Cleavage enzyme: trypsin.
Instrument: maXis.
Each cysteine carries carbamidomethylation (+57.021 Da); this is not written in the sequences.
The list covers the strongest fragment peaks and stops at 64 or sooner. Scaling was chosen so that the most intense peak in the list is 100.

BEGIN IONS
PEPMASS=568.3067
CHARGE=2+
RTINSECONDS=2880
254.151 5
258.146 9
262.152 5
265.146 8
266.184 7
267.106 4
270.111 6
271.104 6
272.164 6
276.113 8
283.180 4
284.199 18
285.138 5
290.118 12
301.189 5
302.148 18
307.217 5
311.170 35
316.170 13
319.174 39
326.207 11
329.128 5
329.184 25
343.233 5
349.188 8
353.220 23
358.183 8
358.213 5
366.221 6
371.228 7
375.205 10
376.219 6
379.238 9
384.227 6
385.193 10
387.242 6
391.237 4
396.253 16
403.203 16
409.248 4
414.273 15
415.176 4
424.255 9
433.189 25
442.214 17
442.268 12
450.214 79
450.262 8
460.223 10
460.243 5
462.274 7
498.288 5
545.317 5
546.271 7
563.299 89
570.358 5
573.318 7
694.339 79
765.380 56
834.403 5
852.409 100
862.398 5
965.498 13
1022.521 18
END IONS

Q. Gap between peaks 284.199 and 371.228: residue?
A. A residue mass of 87.032, that of serine (S), matches the observed gap of 87.029.

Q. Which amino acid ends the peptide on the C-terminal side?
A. R, arginine.

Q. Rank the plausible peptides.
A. LGLSAMIMGSR, probability 0.99

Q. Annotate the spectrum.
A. 254.15 = internal LSA-H2O | 258.15 = internal GLS | 262.15 = y2 | 266.18 = b3-H2O | 272.16 = internal LSA | 284.20 = b3 | 290.12 = internal SAM | 302.15 = y3-NH3 | 316.17 = internal AMI | 319.17 = y3 | 329.18 = internal GLSA | 343.23 = a4 | 353.22 = b4-H2O | 371.23 = b4 | 403.20 = internal LSAM | 414.27 = a5 | 424.26 = b5-H2O | 433.19 = y4-NH3 | 442.27 = b5 | 450.21 = y4 | 546.27 = y5-NH3 | 563.30 = y5 | 694.34 = y6 | 765.38 = y7 | 834.40 = y8-H2O | 852.41 = y8 | 965.50 = y9 | 1022.52 = y10

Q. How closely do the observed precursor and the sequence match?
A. The error is +8.7 ppm relative to the theoretical m/z of 568.3017.

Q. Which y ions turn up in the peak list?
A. y2, y3, y4, y5, y6, y7, y8, y9 and y10.

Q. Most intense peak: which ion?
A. m/z 852.409 = y8; the last 8 residues (SAMIMGSR), charge 1+.